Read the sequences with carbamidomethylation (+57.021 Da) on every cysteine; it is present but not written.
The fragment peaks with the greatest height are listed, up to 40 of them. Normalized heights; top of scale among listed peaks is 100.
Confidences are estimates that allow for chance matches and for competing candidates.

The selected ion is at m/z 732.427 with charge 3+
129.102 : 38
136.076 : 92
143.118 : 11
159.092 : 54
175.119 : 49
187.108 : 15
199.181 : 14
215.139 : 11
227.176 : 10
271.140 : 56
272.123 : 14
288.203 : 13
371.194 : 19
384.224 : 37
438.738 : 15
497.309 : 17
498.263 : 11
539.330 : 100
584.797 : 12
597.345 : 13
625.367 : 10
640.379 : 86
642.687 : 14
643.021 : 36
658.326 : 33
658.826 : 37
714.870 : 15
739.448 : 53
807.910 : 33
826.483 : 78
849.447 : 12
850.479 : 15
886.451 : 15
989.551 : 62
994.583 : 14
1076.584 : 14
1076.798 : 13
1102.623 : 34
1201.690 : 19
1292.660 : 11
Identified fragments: y5 at 539.330 | Imm-Y at 136.076 | y6 at 640.379 | y8 at 826.483 | y9 at 989.551 | b3 at 271.140 | y7 at 739.448 | y1 at 175.119 | b4 at 384.224 | y10 at 1102.623 | y11 at 1201.690 | b5 at 497.309 | internal-SV at 187.108 | internal-LL-CO at 199.181 | internal-LL at 227.176 | b7 at 625.367
Assignment: AAQLLGAVAGAAVLYSVTPPAVR
Match confidence: confident
Competing matches: none found
PTMs: none; Molecular formula: C100H167N27O28; Calculated monoisotopic mass: 2194.2474 Da; Source protein: Lens fiber major intrinsic protein (MIP, P30301); Protein positions: 91-113; Protein's organism: Homo sapiens; Peptide ends: one end was not made by the enzyme

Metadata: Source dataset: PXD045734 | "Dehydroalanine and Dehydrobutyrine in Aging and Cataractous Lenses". Organism: Homo sapiens. Experimental condition: material: lens fiber cells; extract: urea-insoluble fraction; lens region: cortex. Enzyme used for proteolysis: trypsin. The instrument in this experiment was Q Exactive; ions were fragmented by HCD.